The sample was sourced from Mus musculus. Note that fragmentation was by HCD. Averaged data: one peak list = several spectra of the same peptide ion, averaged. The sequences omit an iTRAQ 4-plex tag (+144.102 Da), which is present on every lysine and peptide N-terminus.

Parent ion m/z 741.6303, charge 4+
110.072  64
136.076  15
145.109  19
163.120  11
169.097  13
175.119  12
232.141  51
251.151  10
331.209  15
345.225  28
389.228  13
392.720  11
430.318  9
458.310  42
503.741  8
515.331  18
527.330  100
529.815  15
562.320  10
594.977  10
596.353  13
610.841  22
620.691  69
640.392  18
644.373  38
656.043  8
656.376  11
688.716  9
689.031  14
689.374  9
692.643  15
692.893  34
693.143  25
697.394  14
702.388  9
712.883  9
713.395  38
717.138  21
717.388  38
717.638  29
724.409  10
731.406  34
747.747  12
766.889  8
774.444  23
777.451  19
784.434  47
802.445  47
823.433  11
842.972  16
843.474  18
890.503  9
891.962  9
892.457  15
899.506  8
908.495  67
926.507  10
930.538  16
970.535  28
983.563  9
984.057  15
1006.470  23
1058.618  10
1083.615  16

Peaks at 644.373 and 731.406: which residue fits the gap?
The gap comes to 87.033. The residue that fits is serine (S), residue mass 87.032.

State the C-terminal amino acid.
The residue is arginine (R).

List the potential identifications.
SLLGESAPALHLNKGT[+79.9663]PSQS[+79.9663]PVVGR (confident)

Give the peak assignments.
175.12 = y1; 331.21 = y3; 527.33 = y5; 1006.47 = y9; 503.74 = y9++; 232.14 = b1; 345.23 = b2; 458.31 = b3; 515.33 = b4; 644.37 = b5; 731.41 = b6; 802.45 = b7; 970.54 = b9; 1083.62 = b10; 610.84 = b11++; 724.41 = b13++; 596.35 = y6-H3PO4; 908.50 = y9-H3PO4; 766.89 = y13-H3PO4++; 823.43 = y14-H3PO4++; 891.96 = y15-H3PO4++; 713.40 = b6-H2O; 784.43 = b7-H2O; 930.54 = b16-H3PO4++; 430.32 = a3; 774.44 = a7; 717.14 = p-H3PO4++++; 169.10 = int. AP; 251.15 = int. LH; 110.07 = imm H; 145.11 = cleaved tag; 717.39 = p-H3PO4++++ 13C; 717.64 = p-H3PO4++++ 13C2; 892.46 = y15-H3PO4++ 13C